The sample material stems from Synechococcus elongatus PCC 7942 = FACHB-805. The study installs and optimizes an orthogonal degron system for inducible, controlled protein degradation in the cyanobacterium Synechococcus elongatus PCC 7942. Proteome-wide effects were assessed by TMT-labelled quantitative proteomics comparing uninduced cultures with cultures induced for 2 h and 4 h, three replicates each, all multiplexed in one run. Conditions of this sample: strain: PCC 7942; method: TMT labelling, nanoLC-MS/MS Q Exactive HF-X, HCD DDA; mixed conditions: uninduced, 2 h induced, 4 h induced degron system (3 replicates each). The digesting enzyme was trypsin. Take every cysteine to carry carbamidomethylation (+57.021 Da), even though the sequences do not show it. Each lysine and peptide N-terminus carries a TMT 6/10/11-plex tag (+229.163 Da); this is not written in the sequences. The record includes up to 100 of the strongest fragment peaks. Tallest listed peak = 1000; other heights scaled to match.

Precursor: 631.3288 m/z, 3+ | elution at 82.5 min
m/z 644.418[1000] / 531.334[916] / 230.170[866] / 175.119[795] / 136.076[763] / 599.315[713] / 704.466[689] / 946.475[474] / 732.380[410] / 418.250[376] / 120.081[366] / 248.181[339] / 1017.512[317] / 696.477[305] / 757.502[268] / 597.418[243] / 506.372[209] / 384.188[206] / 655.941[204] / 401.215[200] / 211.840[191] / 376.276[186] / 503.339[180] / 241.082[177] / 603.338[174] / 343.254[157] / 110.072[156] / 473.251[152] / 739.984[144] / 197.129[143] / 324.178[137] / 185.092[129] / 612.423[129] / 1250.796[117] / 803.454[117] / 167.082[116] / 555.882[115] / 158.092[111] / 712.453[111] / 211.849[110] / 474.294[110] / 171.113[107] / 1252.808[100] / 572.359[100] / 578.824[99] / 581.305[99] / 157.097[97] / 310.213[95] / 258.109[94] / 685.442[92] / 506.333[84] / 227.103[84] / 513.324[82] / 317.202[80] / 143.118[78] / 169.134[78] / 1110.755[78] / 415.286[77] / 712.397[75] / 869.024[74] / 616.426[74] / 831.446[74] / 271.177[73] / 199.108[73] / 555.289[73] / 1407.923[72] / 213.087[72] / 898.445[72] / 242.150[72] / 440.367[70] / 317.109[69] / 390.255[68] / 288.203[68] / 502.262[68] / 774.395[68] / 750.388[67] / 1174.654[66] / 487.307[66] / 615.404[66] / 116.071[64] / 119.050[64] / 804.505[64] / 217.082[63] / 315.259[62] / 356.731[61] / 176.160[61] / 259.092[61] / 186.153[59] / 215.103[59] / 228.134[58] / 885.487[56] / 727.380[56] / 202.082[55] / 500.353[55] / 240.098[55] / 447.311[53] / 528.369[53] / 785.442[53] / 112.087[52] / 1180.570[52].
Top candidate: LMEEVDAYIPTPER
Assignment confidence: 99%
Error: +2.4 ppm | Backbone bonds with an ion: 12 of 13 | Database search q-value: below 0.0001 | Neutral mass: 1890.965 Da | Order not shown by the fragments: P12-E13
Identified fragments:
* 112.09 = imm. R-NH3
* 136.08 = imm. Y
* 158.09 = y1-NH3+
* 175.12 = y1+
* 230.17 = tag ion
* 315.26 = a1+
* 343.25 = b1+
* 384.19 = y3-NH3+
* 401.22 = y3+
* 474.29 = b2+
* 502.26 = y4+
* 581.31 = y5-H2O+
* 599.32 = y5+
* 603.34 = b3+
* 712.40 = y6+
* 732.38 = b4+
* 803.45 = a5+
* 831.45 = b5+
* 946.48 = b6+
* 1017.51 = b7+
* 1180.57 = b8+
Another precursor seems to contribute: STLLLTDSGGLQEEAPSLGKPVLVLR (5+, m/z 631.17): y2+ 288.20, b2+ 418.25, y4+ 500.35, b3+ 531.33, b4+ 644.42, y6+ 696.48, b5+ 757.50, y8+ 1110.76, b10+ 1174.65, y11+ 1407.92